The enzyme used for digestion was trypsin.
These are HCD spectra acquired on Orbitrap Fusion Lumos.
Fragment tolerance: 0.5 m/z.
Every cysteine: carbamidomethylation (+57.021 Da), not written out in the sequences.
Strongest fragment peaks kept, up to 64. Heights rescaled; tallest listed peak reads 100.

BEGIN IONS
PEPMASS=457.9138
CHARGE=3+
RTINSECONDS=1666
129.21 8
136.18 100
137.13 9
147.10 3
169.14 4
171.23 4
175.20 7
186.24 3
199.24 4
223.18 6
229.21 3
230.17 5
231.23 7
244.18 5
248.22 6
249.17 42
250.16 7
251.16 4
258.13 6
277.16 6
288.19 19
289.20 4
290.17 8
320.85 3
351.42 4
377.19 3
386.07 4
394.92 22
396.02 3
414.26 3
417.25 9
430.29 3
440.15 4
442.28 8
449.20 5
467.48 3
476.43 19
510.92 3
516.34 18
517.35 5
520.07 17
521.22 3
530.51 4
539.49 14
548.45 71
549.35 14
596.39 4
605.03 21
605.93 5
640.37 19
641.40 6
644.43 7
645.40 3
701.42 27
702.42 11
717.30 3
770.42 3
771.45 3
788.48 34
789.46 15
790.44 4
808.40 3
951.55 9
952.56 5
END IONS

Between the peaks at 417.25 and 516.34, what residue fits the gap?
The gap equals 99.09 and corresponds to valine (V), which has a residue mass of 99.07.

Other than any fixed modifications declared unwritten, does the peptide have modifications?
The answer is no.

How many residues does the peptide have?
12 amino acid residues.

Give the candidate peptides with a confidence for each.
YLGSYSGKVELR
Confidence: 0.99

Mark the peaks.
175.20 y1, 288.19 y2, 417.25 y3, 516.34 y4, 644.43 y5, 701.42 y6, 351.42 y6^2+, 788.48 y7, 394.92 y7^2+, 951.55 y8, 476.43 y8^2+, 520.07 y9^2+, 548.45 y10^2+, 605.03 y11^2+, 277.16 b2, 770.42 y7-H2O, 539.49 y10-H2O^2+, 249.17 a2, 136.18 Imm-Y, 517.35 y4 isotope, 645.40 y5 isotope, 702.42 y6 isotope, 789.46 y7 isotope, 952.56 y8 isotope

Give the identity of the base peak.
You are looking at Imm-Y at m/z 136.18, which corresponds to the immonium ion of tyrosine.

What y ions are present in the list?
y1, y2, y3, y4, y5, y6, y7, y8, y9, y10 and y11.

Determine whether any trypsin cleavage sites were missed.
Missed after K8; count 1.

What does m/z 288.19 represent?
The annotation at m/z 288.19 is y2, which stands for the last 2 residues (LR), charge 1+.